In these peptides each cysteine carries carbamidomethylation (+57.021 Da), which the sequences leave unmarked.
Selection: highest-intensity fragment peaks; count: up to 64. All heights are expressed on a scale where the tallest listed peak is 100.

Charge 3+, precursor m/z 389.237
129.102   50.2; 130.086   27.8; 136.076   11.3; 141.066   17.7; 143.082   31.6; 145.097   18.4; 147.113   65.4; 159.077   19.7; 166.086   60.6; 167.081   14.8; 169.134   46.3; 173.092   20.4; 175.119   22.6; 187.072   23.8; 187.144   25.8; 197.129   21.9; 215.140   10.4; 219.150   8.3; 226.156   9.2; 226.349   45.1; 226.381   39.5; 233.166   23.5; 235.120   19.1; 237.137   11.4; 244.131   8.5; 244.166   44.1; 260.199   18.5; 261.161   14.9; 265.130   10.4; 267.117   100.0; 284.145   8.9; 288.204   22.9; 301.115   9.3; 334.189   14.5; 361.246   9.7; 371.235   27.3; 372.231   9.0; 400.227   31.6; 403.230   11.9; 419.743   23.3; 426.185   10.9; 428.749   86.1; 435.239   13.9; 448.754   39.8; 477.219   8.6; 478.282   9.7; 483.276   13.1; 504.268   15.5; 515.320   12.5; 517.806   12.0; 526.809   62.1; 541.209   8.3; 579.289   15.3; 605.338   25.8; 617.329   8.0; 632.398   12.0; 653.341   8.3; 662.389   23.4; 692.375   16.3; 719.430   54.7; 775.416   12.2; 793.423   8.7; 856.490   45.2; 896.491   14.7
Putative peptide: IPVHSSALTLK (confidence 99%)
Mods: none
Calculated mass: 1164.6867 Da
Share of listed intensity explained: 35%
Bonds covered: 9 of 10
From protein: Protein WWC3 (WWC3, Q9ULE0)
Organism: Homo sapiens
Order taken from the database: S6-A7
Interpreted peaks:
147.113 → y1
260.199 → y2
361.246 → y3
632.398 → y6
719.430 → y7
856.490 → y8
428.749 → y8^2+
478.282 → y9^2+
526.809 → y10^2+
692.375 → b7
403.230 → b8^2+
129.102 → y1-18
130.086 → y1-17
419.743 → y8-18^2+
517.806 → y10-18^2+
334.189 → int. PVH
579.289 → int. PVHSSA

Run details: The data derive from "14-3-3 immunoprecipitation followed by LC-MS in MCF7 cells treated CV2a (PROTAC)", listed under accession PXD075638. The analysed material came from Homo sapiens. Pan-14-3-3 antibody immunoprecipitation from 1 mg lysate on protein A/G magnetic beads, on-bead trypsin digestion, C18 desalting; nanoLC C18 50 cm, 68 min gradient, Orbitrap Exploris 480, DDA HCD positive mode. Experimental condition: strain: MCF7; material: cells; extract: pan-14-3-3 immunoprecipitation. Digestion: trypsin. The measurements used Orbitrap Exploris 480 as the mass spectrometer and HCD for fragmentation.